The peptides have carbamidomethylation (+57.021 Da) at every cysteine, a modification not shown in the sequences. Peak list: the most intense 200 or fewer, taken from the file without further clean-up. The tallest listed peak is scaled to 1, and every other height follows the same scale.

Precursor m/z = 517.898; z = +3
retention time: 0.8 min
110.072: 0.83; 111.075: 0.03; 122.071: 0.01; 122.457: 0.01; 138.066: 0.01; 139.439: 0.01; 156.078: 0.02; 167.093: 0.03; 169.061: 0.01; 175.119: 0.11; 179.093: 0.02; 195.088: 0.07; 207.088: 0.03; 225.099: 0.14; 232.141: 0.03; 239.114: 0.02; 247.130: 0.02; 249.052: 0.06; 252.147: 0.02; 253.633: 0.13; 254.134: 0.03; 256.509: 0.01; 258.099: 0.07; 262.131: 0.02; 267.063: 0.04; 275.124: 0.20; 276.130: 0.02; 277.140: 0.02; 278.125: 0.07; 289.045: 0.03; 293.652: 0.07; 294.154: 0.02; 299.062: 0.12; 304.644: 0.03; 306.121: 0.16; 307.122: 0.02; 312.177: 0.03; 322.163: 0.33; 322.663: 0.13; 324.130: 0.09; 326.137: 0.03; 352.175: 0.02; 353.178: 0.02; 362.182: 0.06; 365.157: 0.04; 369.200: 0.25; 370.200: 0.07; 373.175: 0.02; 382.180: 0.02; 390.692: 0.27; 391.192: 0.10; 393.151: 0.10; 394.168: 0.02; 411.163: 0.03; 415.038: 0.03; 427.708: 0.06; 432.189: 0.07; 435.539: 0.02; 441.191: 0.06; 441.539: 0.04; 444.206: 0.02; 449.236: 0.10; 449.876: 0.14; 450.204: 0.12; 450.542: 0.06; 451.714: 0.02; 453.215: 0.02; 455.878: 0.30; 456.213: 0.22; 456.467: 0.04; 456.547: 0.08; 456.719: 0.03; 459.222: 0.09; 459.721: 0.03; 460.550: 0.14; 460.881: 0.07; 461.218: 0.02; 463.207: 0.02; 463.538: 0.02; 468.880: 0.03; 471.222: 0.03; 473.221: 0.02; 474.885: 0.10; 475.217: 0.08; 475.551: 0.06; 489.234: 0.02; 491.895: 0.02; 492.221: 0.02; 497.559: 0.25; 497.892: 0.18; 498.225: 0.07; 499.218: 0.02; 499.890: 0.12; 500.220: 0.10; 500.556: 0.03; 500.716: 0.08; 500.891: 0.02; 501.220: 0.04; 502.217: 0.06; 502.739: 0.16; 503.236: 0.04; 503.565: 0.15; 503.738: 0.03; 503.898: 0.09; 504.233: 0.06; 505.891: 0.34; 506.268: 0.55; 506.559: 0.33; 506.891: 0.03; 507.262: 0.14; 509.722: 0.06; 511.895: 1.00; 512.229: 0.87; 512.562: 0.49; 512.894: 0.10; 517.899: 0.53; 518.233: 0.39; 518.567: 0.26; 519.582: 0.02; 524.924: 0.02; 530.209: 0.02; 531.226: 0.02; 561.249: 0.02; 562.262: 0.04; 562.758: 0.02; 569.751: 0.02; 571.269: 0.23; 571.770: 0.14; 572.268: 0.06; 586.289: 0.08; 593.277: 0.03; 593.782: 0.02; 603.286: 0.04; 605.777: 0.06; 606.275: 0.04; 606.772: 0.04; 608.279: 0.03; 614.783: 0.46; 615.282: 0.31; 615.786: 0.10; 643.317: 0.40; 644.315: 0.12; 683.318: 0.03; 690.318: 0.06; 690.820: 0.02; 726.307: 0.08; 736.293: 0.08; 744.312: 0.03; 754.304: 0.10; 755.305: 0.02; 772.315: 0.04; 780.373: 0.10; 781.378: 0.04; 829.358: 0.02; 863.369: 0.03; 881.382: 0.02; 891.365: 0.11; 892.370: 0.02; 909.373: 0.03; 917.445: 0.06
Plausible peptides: {"EGHSHSHHHHHRG": "secure"}
PTMs: none
Calculated monoisotopic mass: 1550.6736 Da
Intensity explained: 65%
Bond coverage: 11 of 12
Protein match: Pre-B-cell leukemia transcription factor-interacting protein 1 (PBXIP1, Q96AQ6)
Observed mass: 1550.672 Da
Order taken from the database: R12-G13
Marked peaks:
| m/z | ion |
|---|---|
| 511.895 | precursor-18^3 |
| 512.229 | precursor-18^3 isotope |
| 110.072 | imm(H) |
| 517.899 | precursor^3 |
| 512.562 | precursor-18^3 2nd isotope |
| 614.783 | y10^2 |
| 643.317 | y5 |
| 518.233 | precursor^3 isotope |
| 322.163 | y5^2 |
| 615.282 | y10^2 isotope |
| 455.878 | y11^3 |
| 390.692 | y6^2 |
| 518.567 | precursor^3 2nd isotope |
| 369.200 | y3 |
| 571.269 | y9^2 |
| 456.213 | y11^3 isotope |
| 275.124 | int. HH |
| 502.739 | y8^2 |
| 306.121 | b3-18 |
| 571.770 | y9^2 isotope |
| 225.099 | int. HS |
| 253.633 | y4^2 |
| 322.663 | y5^2 isotope |
| 644.315 | y5 isotope |
| 891.365 | b8-18 |
| 474.885 | y12^3 |
| 391.192 | y6^2 isotope |
| 615.786 | y10^2 2nd isotope |
| 512.894 | precursor-18^3 3rd isotope |
| 780.373 | y6 |
| 754.304 | b7-18 |
| 393.151 | b4-18 |
| 459.222 | y7^2 |
| 324.130 | b3 |
| 475.217 | y12^3 isotope |
| 456.547 | y11^3 2nd isotope |
| 195.088 | int. GH |
| 370.200 | y3 isotope |
| 475.551 | y12^3 2nd isotope |
| 605.777 | y10-18^2 |
| 917.445 | y7 |
| 572.268 | y9^2 2nd isotope |
| 606.772 | y10-18^2 2nd isotope |
| 781.378 | y6 isotope |
| 562.262 | y9-18^2 |
| 606.275 | y10-18^2 isotope |
| 772.315 | b7 |
| 683.318 | y11^2 |
| 232.141 | y2 |
| 111.075 | imm(H) isotope |
| 411.163 | b4 |
| 909.373 | b8 |
| 459.721 | y7^2 isotope |
| 254.134 | y4^2 isotope |
| 167.093 | int. GH-28 |
| 207.088 | int. HS-18 |
| 892.370 | b8-18 isotope |
| 881.382 | a8 |
| 755.305 | b7-18 isotope |
| 276.130 | int. HH isotope |
| 247.130 | int. HH-28 |
| 499.218 | int. HSHH |
| 530.209 | b5-18 |
| 352.175 | y3-17 |
| 307.122 | b3-18 isotope |
| 489.234 | y4-17 |
| 382.180 | y6-17^2 |
| 169.061 | b2-18 |

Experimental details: The specimen is from Homo sapiens. The method of fragmentation was HCD.